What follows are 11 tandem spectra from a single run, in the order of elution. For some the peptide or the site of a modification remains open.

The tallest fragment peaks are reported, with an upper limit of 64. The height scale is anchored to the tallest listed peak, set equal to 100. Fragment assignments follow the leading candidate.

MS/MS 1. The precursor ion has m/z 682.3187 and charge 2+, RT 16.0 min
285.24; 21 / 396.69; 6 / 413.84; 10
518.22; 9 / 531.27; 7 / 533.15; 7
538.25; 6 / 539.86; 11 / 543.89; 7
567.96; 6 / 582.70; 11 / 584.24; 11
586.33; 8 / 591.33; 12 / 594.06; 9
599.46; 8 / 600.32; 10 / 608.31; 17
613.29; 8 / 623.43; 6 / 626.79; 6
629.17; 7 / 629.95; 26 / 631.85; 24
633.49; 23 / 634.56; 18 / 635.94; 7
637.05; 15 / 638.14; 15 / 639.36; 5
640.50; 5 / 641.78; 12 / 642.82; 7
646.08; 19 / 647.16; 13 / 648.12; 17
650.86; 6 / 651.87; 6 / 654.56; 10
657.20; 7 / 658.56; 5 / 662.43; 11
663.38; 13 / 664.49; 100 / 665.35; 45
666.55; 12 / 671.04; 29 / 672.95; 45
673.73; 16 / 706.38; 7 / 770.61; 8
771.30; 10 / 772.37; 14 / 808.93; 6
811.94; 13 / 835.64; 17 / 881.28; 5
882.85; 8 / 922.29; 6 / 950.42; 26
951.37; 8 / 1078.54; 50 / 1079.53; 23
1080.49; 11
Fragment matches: 591.33 -> y5+, 706.38 -> y6+ +D, 950.42 -> y8+ +DE, 1078.54 -> y9+ +K, 539.86 -> y9++, 608.31 -> y10++ +H, 285.24 -> b2+ +FH, 657.20 -> b5+ +KDE, 772.37 -> b6+ +D, 672.95 -> prec-H2O++, 951.37 -> y8+ 13C, 1079.53 -> y9+ 13C
Leading candidate: FHKDEDSELSR with an M+1 precursor
Match confidence: confident
Alternatives: none close

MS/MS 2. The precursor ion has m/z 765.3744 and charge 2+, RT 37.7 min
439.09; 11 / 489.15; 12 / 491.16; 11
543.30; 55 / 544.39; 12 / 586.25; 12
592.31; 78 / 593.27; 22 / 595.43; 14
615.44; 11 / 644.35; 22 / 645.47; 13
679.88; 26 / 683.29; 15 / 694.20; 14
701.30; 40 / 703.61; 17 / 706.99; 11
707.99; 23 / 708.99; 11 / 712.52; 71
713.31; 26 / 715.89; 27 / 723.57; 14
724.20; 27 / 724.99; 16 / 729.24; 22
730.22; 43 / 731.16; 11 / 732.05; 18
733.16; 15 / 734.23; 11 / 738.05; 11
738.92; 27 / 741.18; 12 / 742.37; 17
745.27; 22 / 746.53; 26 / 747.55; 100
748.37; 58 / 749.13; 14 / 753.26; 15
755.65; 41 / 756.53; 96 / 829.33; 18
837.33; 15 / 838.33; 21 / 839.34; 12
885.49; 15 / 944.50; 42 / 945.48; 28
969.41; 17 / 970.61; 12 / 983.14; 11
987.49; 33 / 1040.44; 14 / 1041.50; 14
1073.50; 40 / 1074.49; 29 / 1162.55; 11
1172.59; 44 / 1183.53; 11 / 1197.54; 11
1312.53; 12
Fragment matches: 543.30 -> y5+, 644.35 -> y6+ +T, 944.50 -> y10+, 1073.50 -> y11+ +E, 1172.59 -> y12+ +V, 679.88 -> y14++ +SV, 586.25 -> b6+, 829.33 -> b9+ +N(+0.98)GA, 987.49 -> b11+ +GT, 1197.54 -> b13+ +PL, 1312.53 -> b14+ +D, 683.29 -> b7-H2O+, 969.41 -> b11-H2O+, 701.30 -> b7+ or y7+, 756.53 -> prec-H2O++, 544.39 -> y5+ 13C, 945.48 -> y10+ 13C, 1074.49 -> y11+ 13C
Leading candidate: GNSVVEN(+0.98)GAGTPLDAK
Match confidence: probable
Alternatives: none close

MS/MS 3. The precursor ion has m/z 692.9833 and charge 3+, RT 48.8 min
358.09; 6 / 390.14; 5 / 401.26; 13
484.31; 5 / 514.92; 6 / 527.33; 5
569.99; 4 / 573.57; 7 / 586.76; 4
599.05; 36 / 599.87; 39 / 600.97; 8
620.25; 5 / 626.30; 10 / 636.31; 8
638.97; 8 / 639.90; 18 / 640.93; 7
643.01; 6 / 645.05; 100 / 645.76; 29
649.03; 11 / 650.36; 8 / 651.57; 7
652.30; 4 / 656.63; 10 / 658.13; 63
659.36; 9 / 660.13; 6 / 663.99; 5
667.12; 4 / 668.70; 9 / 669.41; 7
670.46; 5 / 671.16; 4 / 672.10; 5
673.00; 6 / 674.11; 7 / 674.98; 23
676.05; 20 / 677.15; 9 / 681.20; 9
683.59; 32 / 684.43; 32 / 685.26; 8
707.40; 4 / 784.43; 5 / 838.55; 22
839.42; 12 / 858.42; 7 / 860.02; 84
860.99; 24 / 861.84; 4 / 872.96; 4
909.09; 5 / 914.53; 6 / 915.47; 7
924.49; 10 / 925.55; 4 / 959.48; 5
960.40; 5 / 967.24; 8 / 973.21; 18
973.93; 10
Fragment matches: 401.26 -> y3+ +PER, 914.53 -> y7+, 674.98 -> y11++, 860.02 -> y15++, 924.49 -> y16++ +E, 973.21 -> y17++ +P, 649.03 -> y17+++, 358.09 -> b3+ +MPE, 838.55 -> b15++
Leading candidate: MPEPGTDAYAELERDPER with an M+1 precursor
Match confidence: probable
Alternatives: none close

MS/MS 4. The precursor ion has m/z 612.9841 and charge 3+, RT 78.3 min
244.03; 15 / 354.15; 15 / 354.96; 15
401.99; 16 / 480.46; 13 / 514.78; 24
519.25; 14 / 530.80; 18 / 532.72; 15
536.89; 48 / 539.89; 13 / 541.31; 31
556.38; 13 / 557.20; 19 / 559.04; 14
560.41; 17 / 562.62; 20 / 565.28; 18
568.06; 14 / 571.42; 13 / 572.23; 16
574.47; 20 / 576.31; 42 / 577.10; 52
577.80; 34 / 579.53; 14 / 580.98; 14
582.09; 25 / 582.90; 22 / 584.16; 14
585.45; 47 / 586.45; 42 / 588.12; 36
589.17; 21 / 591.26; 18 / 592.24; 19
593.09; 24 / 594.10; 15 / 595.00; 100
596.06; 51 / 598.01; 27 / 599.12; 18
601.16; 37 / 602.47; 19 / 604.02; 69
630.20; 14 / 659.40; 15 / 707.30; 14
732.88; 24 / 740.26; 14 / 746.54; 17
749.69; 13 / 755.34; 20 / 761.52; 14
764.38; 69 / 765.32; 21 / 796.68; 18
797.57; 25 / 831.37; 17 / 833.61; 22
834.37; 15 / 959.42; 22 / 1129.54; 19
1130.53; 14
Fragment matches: 244.03 -> y2+ +PK, 519.25 -> y4+ +FQ, 576.31 -> y5+ +G, 707.30 -> y6+ +M, 764.38 -> y7+ +G, 541.31 -> y10++ +GFL, 591.26 -> y11++ +V, 740.26 -> y14++ +ELG, 833.61 -> y16++ +GE, 755.34 -> b8+, 959.42 -> b10+ +GF, 480.46 -> b10++, 536.89 -> b11++ +L, 1129.54 -> b12+ +G, 565.28 -> b12++, 659.40 -> b14++ +MG, 732.88 -> b15++ +F, 354.15 -> y3-H2O+ or y6++, 765.32 -> y7+ 13C, 1130.53 -> b12+ 13C
Leading candidate: AVGEELGVGFLGMGFQPK with an M+1 precursor
Match confidence: confident
Alternatives: none close

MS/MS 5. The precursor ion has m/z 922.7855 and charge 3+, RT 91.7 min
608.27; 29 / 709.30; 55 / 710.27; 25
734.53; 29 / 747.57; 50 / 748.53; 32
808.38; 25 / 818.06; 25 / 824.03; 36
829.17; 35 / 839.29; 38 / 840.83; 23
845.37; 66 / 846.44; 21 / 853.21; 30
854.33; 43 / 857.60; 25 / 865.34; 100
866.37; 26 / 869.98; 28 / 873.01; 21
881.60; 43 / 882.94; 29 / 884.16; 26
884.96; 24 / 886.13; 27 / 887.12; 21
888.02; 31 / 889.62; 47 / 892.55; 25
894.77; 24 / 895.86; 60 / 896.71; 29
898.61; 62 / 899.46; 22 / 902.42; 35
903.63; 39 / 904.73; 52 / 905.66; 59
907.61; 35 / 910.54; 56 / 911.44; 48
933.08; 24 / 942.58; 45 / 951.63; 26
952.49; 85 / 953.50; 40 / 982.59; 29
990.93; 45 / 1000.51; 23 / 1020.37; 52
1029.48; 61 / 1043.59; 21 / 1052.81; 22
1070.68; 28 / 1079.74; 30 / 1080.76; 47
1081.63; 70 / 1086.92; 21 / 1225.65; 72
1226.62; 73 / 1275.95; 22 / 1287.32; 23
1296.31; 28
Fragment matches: 608.27 -> y4+, 709.30 -> y5+ +T, 808.38 -> y6+ +V, 865.34 -> y7+ +G, 952.49 -> y8+ +S, 853.21 -> y15++, 910.54 -> y16++ +N, 1225.65 -> y22++, 1275.95 -> y23++ +T, 907.61 -> b17++, 1029.48 -> b20++ +SGV, 1079.74 -> b21++ +T, 1296.31 -> b24++ +C(+57.02)C(+57.02)L, 1070.68 -> b21-H2O++, 1287.32 -> b24-H2O++, 710.27 -> y5+ 13C, 866.37 -> y7+ 13C, 953.50 -> y8+ 13C
Leading candidate: LTTPTFGDLNHLISATMSGVTC(+57.02)C(+57.02)LR with an M+1 precursor
Match confidence: probable
Alternatives: none close

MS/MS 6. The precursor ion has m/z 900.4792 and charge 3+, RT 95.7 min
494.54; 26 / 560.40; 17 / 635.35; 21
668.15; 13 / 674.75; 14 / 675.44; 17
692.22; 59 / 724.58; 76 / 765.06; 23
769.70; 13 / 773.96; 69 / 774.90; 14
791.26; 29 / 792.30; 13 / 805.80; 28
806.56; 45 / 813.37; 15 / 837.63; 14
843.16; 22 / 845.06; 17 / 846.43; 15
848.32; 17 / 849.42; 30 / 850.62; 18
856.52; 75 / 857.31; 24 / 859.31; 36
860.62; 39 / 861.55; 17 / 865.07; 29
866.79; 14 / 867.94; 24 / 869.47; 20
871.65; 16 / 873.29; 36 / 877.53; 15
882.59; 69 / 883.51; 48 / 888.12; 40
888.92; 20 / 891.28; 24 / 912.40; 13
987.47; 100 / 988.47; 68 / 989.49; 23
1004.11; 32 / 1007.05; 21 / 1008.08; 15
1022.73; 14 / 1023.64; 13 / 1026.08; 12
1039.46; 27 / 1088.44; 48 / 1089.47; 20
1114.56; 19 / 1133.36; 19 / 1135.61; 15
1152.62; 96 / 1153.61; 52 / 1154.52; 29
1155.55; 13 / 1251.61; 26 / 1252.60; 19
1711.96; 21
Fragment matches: 635.35 -> y5+, 692.22 -> y6+ +G, 791.26 -> y7+ +V, 987.47 -> y9+ +PV, 1088.44 -> y10+ +T, 1251.61 -> y11+ +Y, 773.96 -> y14++ +PVV, 1039.46 -> b9+, 1152.62 -> b10+ +L, 674.75 -> b12++ +PV, 724.58 -> b13++ +V, 805.80 -> b14++ +Y, 1711.96 -> b15+ +T, 856.52 -> b15++, 1004.11 -> b18++ +PVV, 873.29 -> y8-NH3+, 1007.05 -> y18-H2O++, 1135.61 -> b10-NH3+, 792.30 -> y7+ 13C, 988.47 -> y9+ 13C, 1089.47 -> y10+ 13C, 1153.61 -> b10+ 13C, 1252.60 -> y11+ 13C
Leading candidate: LLIDNVEELLPVVYTPVVGEAC(+57.02)QK with an M+1 precursor
Match confidence: likely
Alternatives: none close

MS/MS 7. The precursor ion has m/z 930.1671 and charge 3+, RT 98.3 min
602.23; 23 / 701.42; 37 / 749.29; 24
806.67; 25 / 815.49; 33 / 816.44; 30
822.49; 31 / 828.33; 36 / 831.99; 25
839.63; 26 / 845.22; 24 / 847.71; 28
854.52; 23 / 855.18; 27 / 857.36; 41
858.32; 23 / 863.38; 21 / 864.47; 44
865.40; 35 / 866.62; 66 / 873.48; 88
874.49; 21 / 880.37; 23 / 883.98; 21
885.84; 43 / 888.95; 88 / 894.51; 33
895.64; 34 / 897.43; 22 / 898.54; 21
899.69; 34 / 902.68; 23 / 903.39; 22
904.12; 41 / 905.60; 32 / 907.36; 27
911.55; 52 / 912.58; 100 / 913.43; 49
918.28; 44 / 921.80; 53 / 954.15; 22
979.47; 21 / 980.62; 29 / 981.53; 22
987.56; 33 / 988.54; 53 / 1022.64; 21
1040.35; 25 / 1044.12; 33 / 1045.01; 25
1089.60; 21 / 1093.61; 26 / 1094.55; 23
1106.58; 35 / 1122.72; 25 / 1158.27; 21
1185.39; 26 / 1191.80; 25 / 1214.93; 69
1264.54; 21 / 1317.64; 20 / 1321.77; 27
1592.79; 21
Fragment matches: 602.23 -> y5+, 701.42 -> y6+ +V, 831.99 -> y14++, 888.95 -> y15++ +I, 980.62 -> y17++ +PS, 828.33 -> b8+, 866.62 -> b16++, 987.56 -> b18++ +LE, 1044.12 -> b19++ +L, 1093.61 -> b20++ +V, 1158.27 -> b21++ +E, 1214.93 -> b22++ +I, 1264.54 -> b23++ +V
Leading candidate: VILAANDMPSINDITYLELVEIVNK with an M+1 precursor
Match confidence: possible
Alternatives: none close

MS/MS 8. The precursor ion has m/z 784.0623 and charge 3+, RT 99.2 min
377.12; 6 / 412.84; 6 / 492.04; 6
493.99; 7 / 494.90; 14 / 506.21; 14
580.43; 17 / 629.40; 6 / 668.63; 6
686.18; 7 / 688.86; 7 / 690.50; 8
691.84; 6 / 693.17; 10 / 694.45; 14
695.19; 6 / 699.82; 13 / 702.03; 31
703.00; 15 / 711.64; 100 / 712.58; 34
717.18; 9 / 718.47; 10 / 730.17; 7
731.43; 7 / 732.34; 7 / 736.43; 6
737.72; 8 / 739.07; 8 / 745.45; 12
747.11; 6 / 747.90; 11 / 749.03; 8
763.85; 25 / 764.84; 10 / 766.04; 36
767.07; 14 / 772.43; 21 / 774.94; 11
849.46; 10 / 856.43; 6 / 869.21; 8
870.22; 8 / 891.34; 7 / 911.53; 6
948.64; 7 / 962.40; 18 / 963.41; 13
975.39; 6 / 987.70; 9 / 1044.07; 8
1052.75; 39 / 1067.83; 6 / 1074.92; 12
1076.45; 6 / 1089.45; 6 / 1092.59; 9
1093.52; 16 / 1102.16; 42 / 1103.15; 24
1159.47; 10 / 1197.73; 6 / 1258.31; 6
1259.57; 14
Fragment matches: 377.12 -> y3+ +MVK, 506.21 -> y4+ +E, 849.46 -> y7+ +DVE, 962.40 -> y8+ +L, 975.39 -> b9+, 1159.47 -> b11+ +LA, 580.43 -> b11++, 694.45 -> b13++ +VE, 1052.75 -> b19++, 1102.16 -> b20++ +V, 963.41 -> y8+ 13C
Leading candidate: VAMFQDSPVLAVELDVEEMVK with an M+1 precursor
Match confidence: probable
Alternatives: none close

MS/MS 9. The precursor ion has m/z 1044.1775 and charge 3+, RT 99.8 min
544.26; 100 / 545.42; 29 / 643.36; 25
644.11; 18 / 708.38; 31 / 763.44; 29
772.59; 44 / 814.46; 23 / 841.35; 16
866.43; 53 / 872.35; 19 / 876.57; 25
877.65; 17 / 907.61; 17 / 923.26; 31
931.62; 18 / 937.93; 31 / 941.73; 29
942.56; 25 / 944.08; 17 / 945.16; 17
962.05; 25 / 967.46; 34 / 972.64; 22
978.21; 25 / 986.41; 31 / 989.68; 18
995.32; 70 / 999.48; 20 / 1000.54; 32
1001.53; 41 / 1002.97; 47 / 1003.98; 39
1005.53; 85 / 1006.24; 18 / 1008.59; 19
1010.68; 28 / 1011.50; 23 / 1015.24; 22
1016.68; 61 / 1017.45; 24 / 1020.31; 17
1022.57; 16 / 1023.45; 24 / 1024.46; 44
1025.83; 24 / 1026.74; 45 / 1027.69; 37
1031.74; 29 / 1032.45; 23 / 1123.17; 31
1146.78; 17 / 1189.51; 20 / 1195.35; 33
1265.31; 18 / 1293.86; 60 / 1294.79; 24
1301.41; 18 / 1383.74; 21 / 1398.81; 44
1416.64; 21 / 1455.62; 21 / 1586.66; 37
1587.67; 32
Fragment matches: 544.26 -> y5+, 643.36 -> y6+ +V, 972.64 -> y9+ +TEV, 708.38 -> y13++, 772.59 -> y14++ +Q, 866.43 -> y16++ +GM, 923.26 -> y17++ +L, 1023.45 -> y19++ +SI, 1123.17 -> y21++ +VT, 1265.31 -> y24++ +VNA, 814.46 -> b8+, 1398.81 -> b14+, 1455.62 -> b15+ +G, 1586.66 -> b16+ +M, 986.41 -> b19++ +QPC(+57.02), 1293.86 -> b25++, 545.42 -> y5+ 13C, 1587.67 -> b16+ 13C
Leading candidate: ESLAEAVNAVTSILGMQPC(+57.02)EGTEVVPSNAR with an M+1 precursor
Match confidence: probable
Alternatives: none close

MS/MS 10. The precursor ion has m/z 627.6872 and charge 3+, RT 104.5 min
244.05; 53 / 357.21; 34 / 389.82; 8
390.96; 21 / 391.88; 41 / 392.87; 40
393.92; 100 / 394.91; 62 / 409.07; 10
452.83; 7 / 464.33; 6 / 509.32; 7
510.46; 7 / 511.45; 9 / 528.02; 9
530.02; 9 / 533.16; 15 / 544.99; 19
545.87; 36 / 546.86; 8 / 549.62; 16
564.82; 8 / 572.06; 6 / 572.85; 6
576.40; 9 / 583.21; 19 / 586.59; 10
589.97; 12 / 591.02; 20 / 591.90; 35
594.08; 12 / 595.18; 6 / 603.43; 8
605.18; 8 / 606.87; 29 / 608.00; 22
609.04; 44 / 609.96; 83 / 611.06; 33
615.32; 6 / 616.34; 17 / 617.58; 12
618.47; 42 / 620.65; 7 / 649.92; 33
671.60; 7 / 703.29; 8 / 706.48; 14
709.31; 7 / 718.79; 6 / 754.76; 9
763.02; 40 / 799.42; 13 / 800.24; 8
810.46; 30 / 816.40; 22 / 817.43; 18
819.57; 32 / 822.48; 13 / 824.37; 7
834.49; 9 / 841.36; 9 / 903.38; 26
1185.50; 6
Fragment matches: 244.05 -> y2+ +PQ, 357.21 -> y3+ +I, 583.21 -> y5+ +LI, 824.37 -> y7+ +QL, 703.29 -> b6+, 816.40 -> b7+ +L, 903.38 -> b8+ +S, 1185.50 -> b11+ +PGQ, 649.92 -> b12++ +L, 706.48 -> b13++ +L, 763.02 -> b14++ +I, 819.57 -> b15++ +I, 799.42 -> b7-NH3+, 810.46 -> b15-H2O++, 800.24 -> b7-NH3+ 13C
Leading candidate: NVFNDLLSPGQLLIIPQ
Match confidence: possible
Alternatives: NVFNDLISPGQLLIIPQ [unlikely]

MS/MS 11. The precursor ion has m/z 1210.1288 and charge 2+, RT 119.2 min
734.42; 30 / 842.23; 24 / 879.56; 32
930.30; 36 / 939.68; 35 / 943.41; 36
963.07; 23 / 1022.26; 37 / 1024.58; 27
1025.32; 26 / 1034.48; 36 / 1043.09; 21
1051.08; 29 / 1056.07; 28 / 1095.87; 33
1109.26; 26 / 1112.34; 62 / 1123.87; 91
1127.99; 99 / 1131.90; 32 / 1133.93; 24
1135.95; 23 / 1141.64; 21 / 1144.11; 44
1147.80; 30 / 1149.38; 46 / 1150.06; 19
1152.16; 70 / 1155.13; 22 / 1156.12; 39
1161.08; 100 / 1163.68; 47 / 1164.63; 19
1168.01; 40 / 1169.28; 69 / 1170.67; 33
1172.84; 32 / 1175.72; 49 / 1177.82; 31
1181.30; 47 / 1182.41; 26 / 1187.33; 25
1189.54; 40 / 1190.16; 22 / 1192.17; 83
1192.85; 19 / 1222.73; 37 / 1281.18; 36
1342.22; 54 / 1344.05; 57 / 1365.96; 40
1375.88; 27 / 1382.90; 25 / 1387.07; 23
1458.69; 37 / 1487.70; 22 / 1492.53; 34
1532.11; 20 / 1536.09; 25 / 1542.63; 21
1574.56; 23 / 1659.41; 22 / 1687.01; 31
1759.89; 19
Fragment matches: 734.42 -> y6+, 1131.90 -> y10+, 1487.70 -> y13+ +LDQ, 1687.01 -> y15+ +QA, 879.56 -> y16++ +A, 1135.95 -> y21++, 930.30 -> b9+, 842.23 -> b8-NH3+, 1025.32 -> b10-H2O+, 1141.64 -> b11-NH3+
Leading candidate: FSPQEAAQALDQAVNLFLEIGR with an M+2 precursor
Match confidence: possible
Alternatives: none close

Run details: Proteins were cut into peptides with trypsin. For these spectra the fragmentation method was CID. MS2 resolution: low (0.5 m/z tolerance).